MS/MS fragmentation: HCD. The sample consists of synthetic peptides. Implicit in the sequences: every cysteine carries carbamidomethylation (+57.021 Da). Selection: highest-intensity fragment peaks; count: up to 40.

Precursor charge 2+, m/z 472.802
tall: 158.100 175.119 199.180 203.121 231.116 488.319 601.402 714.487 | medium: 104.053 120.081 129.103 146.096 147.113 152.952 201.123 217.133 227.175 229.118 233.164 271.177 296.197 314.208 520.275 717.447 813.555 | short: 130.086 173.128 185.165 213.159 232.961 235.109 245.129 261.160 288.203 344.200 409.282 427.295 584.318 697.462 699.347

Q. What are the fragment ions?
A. imm(M) (104.053), internal LS-CO (173.128), y1 (175.119), internal VL-CO (185.165), internal LL-CO (199.180), internal LS (201.123), a2 (203.121), internal VL (213.159), internal LL (227.175), b2 (231.116), y2-NH3 (271.177), y2 (288.203), internal LLS-H2O (296.197), internal LLS (314.208), b3 (344.200), internal LLSI (427.295), y4 (488.319), y5 (601.402), y6-NH3 (697.462), y6 (714.487), y7 (813.555)

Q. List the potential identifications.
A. MVLLSILR [firm]